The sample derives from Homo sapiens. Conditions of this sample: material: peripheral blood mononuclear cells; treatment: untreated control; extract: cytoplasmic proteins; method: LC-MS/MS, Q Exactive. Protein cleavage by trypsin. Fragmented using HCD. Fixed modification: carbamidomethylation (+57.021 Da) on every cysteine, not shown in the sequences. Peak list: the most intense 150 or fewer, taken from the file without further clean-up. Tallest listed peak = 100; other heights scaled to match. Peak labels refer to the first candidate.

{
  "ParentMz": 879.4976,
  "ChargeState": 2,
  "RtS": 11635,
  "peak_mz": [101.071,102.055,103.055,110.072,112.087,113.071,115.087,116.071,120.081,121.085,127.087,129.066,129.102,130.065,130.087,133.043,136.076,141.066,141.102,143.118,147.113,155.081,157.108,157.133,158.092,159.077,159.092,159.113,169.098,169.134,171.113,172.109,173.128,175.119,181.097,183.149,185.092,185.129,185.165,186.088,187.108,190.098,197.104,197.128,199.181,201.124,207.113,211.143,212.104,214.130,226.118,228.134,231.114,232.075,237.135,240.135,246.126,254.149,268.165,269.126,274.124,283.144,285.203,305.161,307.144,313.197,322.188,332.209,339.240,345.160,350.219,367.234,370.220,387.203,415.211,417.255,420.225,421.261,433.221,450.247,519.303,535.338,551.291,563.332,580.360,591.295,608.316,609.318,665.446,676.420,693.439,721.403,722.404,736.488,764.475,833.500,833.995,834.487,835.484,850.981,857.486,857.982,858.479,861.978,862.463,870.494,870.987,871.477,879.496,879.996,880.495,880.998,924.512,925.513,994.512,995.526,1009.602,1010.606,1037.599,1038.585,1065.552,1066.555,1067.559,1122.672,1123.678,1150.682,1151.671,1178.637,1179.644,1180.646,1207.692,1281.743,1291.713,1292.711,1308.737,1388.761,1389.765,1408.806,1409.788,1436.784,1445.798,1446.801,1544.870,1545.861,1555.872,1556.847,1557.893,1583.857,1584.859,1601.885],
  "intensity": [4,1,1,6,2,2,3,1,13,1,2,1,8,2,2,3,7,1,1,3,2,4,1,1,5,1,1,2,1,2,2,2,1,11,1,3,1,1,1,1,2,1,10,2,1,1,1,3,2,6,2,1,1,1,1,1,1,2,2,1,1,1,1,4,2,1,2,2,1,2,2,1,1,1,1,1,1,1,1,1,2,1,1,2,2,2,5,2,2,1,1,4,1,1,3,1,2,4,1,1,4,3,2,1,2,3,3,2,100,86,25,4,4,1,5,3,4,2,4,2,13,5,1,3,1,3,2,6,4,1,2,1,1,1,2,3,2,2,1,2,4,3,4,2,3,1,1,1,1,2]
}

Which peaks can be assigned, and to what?
- y(1), 175.119
- y(2), 322.188
- y(3), 450.247
- y(4), 551.291
- y(5), 608.316
- y(6), 721.403
- y(7), 834.487
- y(8), 994.512
- y(9), 1065.552
- y(10), 1178.637
- y(11), 1291.713
- y(12), 1388.761
- y(13), 1445.798
- y(14), 1544.870
- y(15)++, 850.981
- b(2), 214.130
- b(3), 313.197
- b(4), 370.220
- b(6), 580.360
- b(7), 693.439
- b(8), 764.475
- b(9), 924.512
- b(10), 1037.599
- b(10)++, 519.303
- b(11), 1150.682
- b(12), 1207.692
- b(13), 1308.737
- b(14), 1436.784
- b(15), 1583.857
- y(1)-H2O, 157.108
- y(1)-NH3, 158.092
- y(2)-NH3, 305.161
- y(3)-NH3, 433.221
- y(5)-NH3, 591.295
- b(2)-NH3, 197.104
- b(6)-NH3, 563.332
- b(7)-NH3, 676.420
- a(3), 285.203
- a(7), 665.446
- a(8), 736.488
- a(10), 1009.602
- a(14), 1408.806
- a(15), 1555.872
- parent-H2O++, 870.494
- parent++, 879.496
- internal GP-CO, 127.087
- internal GT-H2O, 141.066
- internal IG-CO, 143.118
- internal GP, 155.081
- internal LA-CO, 157.133
- internal GT, 159.077
- internal IG, 171.113
- internal PL-CO, 183.149
- internal LA, 185.129
- internal PL, 211.143
- internal AC, 232.075
- internal CI-CO, 246.126
- internal VGP, 254.149
- internal GPL, 268.165
- internal CI, 274.124
- internal LAC, 345.160
- internal VGPL, 367.234
- internal CII, 387.203
- imm(Q), 101.071
- imm(R-NH3), 112.087
- imm(F), 120.081
- imm(C(cam)), 133.043
- imm(F) 13C, 121.085
- y(5) 13C, 609.318
- y(6) 13C, 722.404
- y(7) 13C, 835.484
- parent++ 13C, 879.996
- parent++ 13C2, 880.495
- parent++ 13C3, 880.998
- b(9) 13C, 925.513
- a(10) 13C, 1010.606
- y(9) 13C, 1066.555
- y(9) 13C2, 1067.559
- y(10) 13C, 1179.644
- y(10) 13C2, 1180.646
- y(11) 13C, 1292.711
- y(12) 13C, 1389.765
- y(13) 13C, 1446.801
- y(14) 13C, 1545.861
- b(15) 13C, 1584.859

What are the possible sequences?
  GRVGPLLACIIGTQFR | firm, 99%